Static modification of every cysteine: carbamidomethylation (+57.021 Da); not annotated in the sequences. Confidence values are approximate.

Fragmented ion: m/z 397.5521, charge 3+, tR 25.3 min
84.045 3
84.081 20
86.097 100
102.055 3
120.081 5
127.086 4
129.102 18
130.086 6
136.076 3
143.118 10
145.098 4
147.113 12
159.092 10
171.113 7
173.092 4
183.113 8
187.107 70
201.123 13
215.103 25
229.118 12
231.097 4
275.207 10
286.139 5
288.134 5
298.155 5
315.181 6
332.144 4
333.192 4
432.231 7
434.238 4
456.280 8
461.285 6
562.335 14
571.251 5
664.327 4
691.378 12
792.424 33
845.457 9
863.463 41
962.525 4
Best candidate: IDVATETWKK - 99%
Formula: C54H87N13O17; Monoisotopic mass: 1189.6343 Da; Backbone bonds with an ion: 8 of 9; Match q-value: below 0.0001; Residues whose order the peaks leave open: I1-D2
Peak annotations: 84.045: imm E-18, 84.081: imm K-17, 86.097: imm L/I, 102.055: imm E, 129.102: y1-18, 130.086: y1-17, 143.118: int(VA-28), 145.098: int(AT-28), 147.113: y1, 159.092: imm W, 171.113: int(VA), 173.092: int(AT), 187.107: int(DV-28), 201.123: a2, 215.103: int(DV), 229.118: b2, 231.097: int(TE), 275.207: y2, 286.139: int(DVA), 288.134: int(TW), 315.181: int(WK), 332.144: int(TET), 432.231: y7(2+), 461.285: y3, 562.335: y4, 691.378: y5, 792.424: y6, 845.457: y7-18, 863.463: y7, 962.525: y8

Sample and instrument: Biological source: Sordaria macrospora. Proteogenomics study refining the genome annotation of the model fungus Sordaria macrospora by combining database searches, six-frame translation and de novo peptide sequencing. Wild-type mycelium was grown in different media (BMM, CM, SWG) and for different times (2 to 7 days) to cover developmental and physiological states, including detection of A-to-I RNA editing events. Experimental condition: strain: R19027 (wild type); genotype: wild type; genome: PRJNA391581; material: mycelium; time: 7 days; medium: BMM liquid medium; method: trypsin digestion, pH 8. Proteins were proteolysed with trypsin.